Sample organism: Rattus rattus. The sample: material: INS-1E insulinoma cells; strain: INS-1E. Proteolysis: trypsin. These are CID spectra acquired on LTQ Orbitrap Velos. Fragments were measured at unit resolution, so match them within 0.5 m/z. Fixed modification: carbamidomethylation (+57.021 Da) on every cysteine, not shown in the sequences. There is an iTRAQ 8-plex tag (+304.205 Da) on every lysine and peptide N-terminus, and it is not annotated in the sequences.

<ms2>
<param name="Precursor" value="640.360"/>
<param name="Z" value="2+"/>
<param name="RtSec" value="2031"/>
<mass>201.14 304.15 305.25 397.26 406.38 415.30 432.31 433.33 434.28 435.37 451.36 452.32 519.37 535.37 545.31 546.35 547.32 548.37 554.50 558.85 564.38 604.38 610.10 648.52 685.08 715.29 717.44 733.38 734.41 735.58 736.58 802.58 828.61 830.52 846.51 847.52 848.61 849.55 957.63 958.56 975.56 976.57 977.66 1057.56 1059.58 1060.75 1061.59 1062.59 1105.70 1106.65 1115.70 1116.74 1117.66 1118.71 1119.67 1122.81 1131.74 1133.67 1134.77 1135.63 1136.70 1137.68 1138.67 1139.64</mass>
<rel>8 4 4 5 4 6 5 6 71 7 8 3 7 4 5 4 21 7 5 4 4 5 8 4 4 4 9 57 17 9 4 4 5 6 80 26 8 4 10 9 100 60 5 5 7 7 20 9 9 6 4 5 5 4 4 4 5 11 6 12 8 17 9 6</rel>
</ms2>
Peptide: EITSLQER
Confidence: 0.99
Monoisotopic mass: 1278.7086 Da
Cleavages seen: 7 of 7
Protein: Nucleoprotein TPR (Tpr, F1MA98)
Neutral mass: 1278.705 Da
Labelled peaks: y7 at 846.51 | b1 at 434.28 | y6 at 733.38 | y7 13C at 847.52 | b2 at 547.32 | y6 13C at 734.41 | b4-H2O at 717.44 | b7 at 1105.70 | a2 at 519.37 | b1 13C at 435.37 | b2 13C at 548.37 | b5-H2O at 830.52 | b7 13C at 1106.65 | y3 at 432.31 | y4 at 545.31 | a1 at 406.38 | y2 at 304.15 | b3 at 648.52